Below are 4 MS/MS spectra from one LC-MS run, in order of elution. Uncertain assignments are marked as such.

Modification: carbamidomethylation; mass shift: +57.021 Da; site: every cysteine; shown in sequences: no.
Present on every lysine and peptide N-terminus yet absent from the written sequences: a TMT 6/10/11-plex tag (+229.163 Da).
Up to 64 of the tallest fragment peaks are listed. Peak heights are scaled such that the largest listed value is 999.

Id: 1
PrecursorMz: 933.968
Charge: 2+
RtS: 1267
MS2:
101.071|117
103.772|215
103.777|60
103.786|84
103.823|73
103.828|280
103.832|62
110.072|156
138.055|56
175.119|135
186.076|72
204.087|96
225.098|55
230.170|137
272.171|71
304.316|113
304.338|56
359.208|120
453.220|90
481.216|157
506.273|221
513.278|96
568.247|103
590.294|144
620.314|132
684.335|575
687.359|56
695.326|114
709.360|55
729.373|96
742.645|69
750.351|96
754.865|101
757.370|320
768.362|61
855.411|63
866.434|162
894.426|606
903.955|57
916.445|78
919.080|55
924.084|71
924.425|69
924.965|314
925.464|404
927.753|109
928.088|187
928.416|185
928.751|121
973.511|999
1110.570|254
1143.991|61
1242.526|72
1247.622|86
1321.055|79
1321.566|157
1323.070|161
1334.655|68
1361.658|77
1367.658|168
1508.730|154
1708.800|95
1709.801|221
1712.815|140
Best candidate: ESSSHHPGIAEFPSR [near certain]
Share of listed intensity explained: 47%
Fragment assignments:
- 110.072: Imm-H
- 175.119: y1
- 225.098: internal SH
- 230.170: tag ion
- 359.208: b1
- 506.273: y4
- 620.314: b4
- 729.373: a5
- 754.865: b12++
- 757.370: b5
- 866.434: a6
- 894.426: b6
- 924.965: p-H2O++
- 925.464: p-NH3++
- 973.511: y9
- 1110.570: y10
- 1247.622: y11
- 1334.655: y12
- 1361.658: b11
- 1508.730: b12

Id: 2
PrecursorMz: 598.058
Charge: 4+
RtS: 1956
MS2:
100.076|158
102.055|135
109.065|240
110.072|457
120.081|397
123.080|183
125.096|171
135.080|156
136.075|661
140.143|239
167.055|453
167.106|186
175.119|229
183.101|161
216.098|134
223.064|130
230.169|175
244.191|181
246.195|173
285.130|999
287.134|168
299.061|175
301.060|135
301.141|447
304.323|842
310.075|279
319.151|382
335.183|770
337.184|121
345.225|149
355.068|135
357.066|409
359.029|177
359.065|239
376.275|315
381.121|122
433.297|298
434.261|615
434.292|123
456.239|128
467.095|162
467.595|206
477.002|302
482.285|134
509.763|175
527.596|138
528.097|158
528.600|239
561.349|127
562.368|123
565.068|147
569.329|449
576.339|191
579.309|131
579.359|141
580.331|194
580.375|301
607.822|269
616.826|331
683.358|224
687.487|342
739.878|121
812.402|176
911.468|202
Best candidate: MRPSTDTITVM[+15.9949]VENSHGLR [very likely]
Share of listed intensity explained: 17%
Fragment assignments:
- 102.055: Imm-E
- 110.072: Imm-H
- 175.119: y1
- 230.169: tag ion
- 345.225: y3
- 456.239: y8++
- 482.285: y4
- 509.763: b7++
- 607.822: b9-H2O++
- 616.826: b9++
- 683.358: y6
- 739.878: b11++
- 812.402: y7
- 911.468: y8

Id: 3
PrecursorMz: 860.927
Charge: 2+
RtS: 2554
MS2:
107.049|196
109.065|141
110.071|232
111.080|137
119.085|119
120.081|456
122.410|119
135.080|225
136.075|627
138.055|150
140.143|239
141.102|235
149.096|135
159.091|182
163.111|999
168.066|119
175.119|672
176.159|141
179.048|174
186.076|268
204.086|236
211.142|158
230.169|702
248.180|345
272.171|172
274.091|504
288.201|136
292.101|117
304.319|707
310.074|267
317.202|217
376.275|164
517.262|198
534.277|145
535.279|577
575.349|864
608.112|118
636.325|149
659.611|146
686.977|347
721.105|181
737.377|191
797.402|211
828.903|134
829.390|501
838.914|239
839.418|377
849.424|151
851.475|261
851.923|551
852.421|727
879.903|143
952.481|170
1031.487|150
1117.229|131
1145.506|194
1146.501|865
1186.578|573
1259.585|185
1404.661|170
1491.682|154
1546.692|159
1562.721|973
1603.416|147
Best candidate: SMSTAYM[+15.9949]ELSSLR [likely]
Fragment assignments:
- 136.075: Imm-Y
- 175.119: y1
- 230.169: tag ion
- 288.201: y2
- 317.202: b1
- 517.262: b3-H2O
- 535.279: b3
- 575.349: y5
- 636.325: b4
- 851.923: p-H2O++
- 852.421: p-NH3++
- 1146.501: b8
- 1186.578: y10
- 1259.585: b9
- 1404.661: y12

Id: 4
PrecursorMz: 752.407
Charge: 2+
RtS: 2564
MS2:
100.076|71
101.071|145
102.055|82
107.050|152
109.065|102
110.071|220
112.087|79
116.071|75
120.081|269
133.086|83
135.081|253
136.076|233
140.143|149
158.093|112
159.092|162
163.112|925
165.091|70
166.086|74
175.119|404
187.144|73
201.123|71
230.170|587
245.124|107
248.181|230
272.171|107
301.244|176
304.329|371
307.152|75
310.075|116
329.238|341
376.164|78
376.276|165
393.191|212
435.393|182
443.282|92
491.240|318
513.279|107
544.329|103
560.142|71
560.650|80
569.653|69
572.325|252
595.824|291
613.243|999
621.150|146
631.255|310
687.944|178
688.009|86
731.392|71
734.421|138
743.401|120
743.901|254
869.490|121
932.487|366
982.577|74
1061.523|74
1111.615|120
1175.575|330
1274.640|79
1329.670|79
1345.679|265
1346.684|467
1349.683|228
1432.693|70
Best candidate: VNEPSILEMSR [near certain]
Share of listed intensity explained: 33%
Fragment assignments:
- 102.055: Imm-E
- 112.087: Imm-R-NH3
- 158.093: y1-NH3
- 175.119: y1
- 230.170: tag ion
- 245.124: y2-NH3
- 301.244: a1
- 329.238: b1
- 376.164: y3-NH3
- 393.191: y3
- 443.282: b2
- 544.329: a3
- 572.325: b3
- 743.401: p-H2O++
- 743.901: p-NH3++
- 869.490: b6
- 932.487: y8
- 982.577: b7
- 1061.523: y9
- 1111.615: b8
- 1175.575: y10

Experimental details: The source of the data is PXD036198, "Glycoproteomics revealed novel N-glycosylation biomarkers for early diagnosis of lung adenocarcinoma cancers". Organism: Homo sapiens. Conditions of this sample: material: blood plasma; extract: HILIC-enriched N-glycopeptides, deglycosylated with PNGase F; mixed groups: stage I lung adenocarcinoma and healthy controls. Digestion of the proteins employed trypsin. Mass spectrometer: Q Exactive HF. Fragmentation method: HCD.